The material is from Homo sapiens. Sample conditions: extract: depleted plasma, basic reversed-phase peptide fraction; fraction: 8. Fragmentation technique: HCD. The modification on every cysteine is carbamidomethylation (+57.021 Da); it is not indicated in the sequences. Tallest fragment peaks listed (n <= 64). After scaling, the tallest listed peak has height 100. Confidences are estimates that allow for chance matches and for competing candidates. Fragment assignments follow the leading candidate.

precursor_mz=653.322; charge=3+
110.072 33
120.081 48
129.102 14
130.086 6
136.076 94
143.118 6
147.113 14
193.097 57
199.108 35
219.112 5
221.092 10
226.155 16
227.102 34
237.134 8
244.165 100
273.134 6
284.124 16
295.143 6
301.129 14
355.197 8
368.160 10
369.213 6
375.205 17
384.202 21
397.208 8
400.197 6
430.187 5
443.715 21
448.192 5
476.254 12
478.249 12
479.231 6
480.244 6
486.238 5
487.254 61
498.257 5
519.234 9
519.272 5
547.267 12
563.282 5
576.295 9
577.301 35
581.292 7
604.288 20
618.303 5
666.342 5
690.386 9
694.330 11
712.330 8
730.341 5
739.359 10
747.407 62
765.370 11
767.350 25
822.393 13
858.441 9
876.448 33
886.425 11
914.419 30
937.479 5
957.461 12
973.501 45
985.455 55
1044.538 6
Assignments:
244.165  y2
136.076  imm(Y)
747.407  y7
487.254  y9²⁺
193.097  a2
985.455  b8
120.081  imm(F)
973.501  y9
577.301  y5
199.108  internal PE-CO
227.102  internal PE
110.072  imm(H)
876.448  y8
914.419  b7
767.350  b6
384.202  internal FVH
604.288  b5
375.205  y3
284.124  internal PEG
226.155  y2-H2O
147.113  y1
301.129  internal HY
129.102  y1-H2O
547.267  internal YFVH
476.254  y4
478.249  y9-H2O²⁺
957.461  a8
886.425  a7
221.092  b2
368.160  b3
739.359  a6
519.234  internal HYFA
858.441  y8-H2O
576.295  a5
690.386  y6
397.208  internal PEGL
237.134  internal VH
273.134  internal HY-CO
400.197  internal VHY
130.086  y1-NH3
479.231  internal YFAP
1044.538  y10
219.112  internal FA
498.257  internal PEGLT
Peptide call: GYFVHYFAPEGLTTMPK
ID confidence: 99%
Chemical formula: C94H132N20O24S | Bond coverage: 14 of 16 | Protein match: Inter-alpha-trypsin inhibitor heavy chain H4 (ITIH4, Q14624) | Observed mass: 1956.944 Da